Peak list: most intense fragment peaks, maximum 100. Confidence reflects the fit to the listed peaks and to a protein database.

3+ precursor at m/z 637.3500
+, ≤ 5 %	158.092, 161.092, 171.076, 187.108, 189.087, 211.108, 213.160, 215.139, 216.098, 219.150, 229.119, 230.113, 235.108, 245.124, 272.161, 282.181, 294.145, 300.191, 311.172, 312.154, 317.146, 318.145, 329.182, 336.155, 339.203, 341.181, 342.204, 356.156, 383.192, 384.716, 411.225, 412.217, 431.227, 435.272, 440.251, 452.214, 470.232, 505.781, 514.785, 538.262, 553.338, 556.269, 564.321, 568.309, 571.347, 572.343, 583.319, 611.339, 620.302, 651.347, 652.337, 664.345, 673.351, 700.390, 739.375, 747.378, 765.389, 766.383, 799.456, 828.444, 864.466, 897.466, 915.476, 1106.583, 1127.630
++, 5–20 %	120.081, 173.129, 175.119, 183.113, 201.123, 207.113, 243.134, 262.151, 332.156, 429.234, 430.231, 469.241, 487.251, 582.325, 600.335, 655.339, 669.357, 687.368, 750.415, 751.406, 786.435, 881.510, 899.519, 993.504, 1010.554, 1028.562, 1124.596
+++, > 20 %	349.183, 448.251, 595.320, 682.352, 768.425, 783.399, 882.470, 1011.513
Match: LSQTGLSVIEVTSFVSSR
Est. probability: 0.90
Modified residues: none
Calculated mass: 1909.0157 Da
Precursor mass error: +6.5 ppm
Intensity explained: 86%
Bond coverage: 16 of 17
Taxon: Homo sapiens
Order not shown by the fragments: L1-S2
Peaks accounted for: y7 = 783.40 | y6 = 682.35 | y5 = 595.32 | y4 = 448.25 | y9 = 1011.51 | y8 = 882.47 | y3 = 349.18 | b8-H2O = 768.43 | internal IE = 243.13 | F immonium = 120.08 | b8 = 786.44 | b2 = 201.12 | b10 = 1028.56 | b6 = 600.34 | b7-H2O = 669.36 | y2 = 262.15 | y10 = 1124.60 | b5-H2O = 469.24 | b6-H2O = 582.33 | y1 = 175.12 | b10-H2O = 1010.55 | y9-H2O = 993.50 | internal SVIE = 429.23 | b4 = 430.23 | a2 = 173.13 | b5 = 487.25 | b9 = 899.52 | b9-H2O = 881.51 | b2-H2O = 183.11 | b7 = 687.37 | internal SF-CO = 207.11 | y3-NH3 = 332.16 | y7-H2O = 765.39 | internal IE-CO = 215.14 | b3-H2O = 311.17 | internal VIE = 342.20 | b3-NH3 = 312.15 | y6-H2O = 664.35 | internal TSF-H2O = 318.15 | internal SF = 235.11 | internal TS = 189.09 | internal TGL = 272.16 | y4-NH3 = 431.23 | b3 = 329.18 | internal SV = 187.11 | internal LSV = 300.19 | internal SQ = 216.10 | internal LSV-H2O = 282.18 | a6 = 572.34 | y1-NH3 = 158.09 | b4-H2O = 412.22 | internal TS-CO = 161.09 | internal EV-H2O = 211.11 | internal QT = 230.11 | internal EV = 229.12 | internal TS-H2O = 171.08 | y10-H2O = 1106.58 | internal SQT = 317.15 | y2-NH3 = 245.12 | internal VI = 213.16 | b11 = 1127.63 | internal TSF = 336.16

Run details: This sample is of Homo sapiens origin. The protease here was trypsin. MS/MS fragmentation: HCD.